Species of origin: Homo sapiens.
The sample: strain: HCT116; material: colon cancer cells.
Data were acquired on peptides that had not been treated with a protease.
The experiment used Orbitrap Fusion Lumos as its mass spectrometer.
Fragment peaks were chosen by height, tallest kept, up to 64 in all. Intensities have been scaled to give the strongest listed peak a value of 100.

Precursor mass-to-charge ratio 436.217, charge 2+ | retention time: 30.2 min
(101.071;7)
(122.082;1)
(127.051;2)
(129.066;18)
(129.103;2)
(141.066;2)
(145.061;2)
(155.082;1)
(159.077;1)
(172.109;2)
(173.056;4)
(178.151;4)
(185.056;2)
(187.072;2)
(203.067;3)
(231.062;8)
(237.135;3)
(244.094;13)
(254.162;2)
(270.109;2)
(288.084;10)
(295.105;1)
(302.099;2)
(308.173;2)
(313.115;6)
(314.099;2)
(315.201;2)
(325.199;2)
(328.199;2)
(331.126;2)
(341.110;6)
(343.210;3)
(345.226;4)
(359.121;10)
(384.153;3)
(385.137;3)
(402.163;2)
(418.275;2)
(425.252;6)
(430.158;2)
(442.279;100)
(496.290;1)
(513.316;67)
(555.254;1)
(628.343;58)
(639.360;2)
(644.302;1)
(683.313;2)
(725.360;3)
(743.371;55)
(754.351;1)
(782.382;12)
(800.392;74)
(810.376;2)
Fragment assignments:
| m/z | ion |
|---|---|
| 345.226 | y3 +RAV |
| 442.279 | y4 +P |
| 513.316 | y5 +A |
| 628.343 | y6 +D |
| 743.371 | y7 +D |
| 800.392 | y8 +G |
| 129.066 | b2 +AG |
| 244.094 | b3 +D |
| 359.121 | b4 +D |
| 430.158 | b5 +A |
| 683.313 | b7 +PR |
| 754.351 | b8 +A |
| 328.199 | y3-NH3 |
| 425.252 | y4-NH3 |
| 496.290 | y5-NH3 |
| 725.360 | y7-H2O |
| 782.382 | y8-H2O |
| 341.110 | b4-H2O |
| 101.071 | a2 |
| 331.126 | a4 |
| 402.163 | a5 |
| 145.061 | internal-GD-CO |
| 159.077 | internal-DA-CO |
| 173.056 | internal-GD |
| 187.072 | internal-DA |
| 203.067 | internal-DD-CO |
| 231.062 | internal-DD |
| 254.162 | internal-PR |
| 288.084 | internal-GDD |
| 302.099 | internal-DDA |
| 325.199 | internal-APR |
Putative peptide: AGDDAPRAV - 99%
Mods: none; Molecular formula: C35H58N12O14; Monoisotopic mass: 870.4195 Da; Explained intensity: 91%; Bond coverage: 8 of 8; Observed mass: 870.419 Da